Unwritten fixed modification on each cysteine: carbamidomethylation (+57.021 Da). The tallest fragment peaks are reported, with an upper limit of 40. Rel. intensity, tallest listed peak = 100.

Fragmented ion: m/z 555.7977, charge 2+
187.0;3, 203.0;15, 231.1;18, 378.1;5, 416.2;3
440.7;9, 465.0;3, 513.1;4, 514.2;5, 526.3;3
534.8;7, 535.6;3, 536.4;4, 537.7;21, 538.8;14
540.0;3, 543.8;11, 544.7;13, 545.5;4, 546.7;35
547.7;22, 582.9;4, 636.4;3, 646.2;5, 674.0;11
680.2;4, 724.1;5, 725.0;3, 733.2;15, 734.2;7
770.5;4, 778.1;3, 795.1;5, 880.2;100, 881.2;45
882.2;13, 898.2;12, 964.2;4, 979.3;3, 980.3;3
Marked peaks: 880.2 = y8 | 881.2 = y8+i | 546.7 = prec-H2O(2+) | 231.1 = b2 | 733.2 = y7 | 203.0 = a2 | 440.7 = y8(2+) | 378.1 = b3 | 724.1 = a7 | 646.2 = y6 | 964.2 = b9 | 979.3 = y9 | 416.2 = y4 | 465.0 = b4
Candidates, best first:
1. MVFSTEGLVK | high, 99%
Modified residues: none
Molecular formula: C50H83N11O15S
Monoisotopic mass: 1109.5791 Da
Explained intensity: 58%
Bonds covered: 6 of 9
Protein match: Ferredoxin--NADP reductase, chloroplastic (KP509_32G074200, A0A8T2QW06)
Protein positions: 124-133
Protein's organism: Ceratopteris richardii
Precursor neutral mass: 1109.581 Da

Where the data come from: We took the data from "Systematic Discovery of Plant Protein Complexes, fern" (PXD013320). The sample was sourced from Ceratopteris richardii. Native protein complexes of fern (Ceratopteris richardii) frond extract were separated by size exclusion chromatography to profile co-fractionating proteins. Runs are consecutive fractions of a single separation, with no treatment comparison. Experimental condition: run type: fraction series; material: frond extract; extract: native extract, size exclusion chromatography. The digest was prepared with trypsin. The instrument used was Orbitrap Fusion. MS2 resolution: low (0.5 m/z tolerance).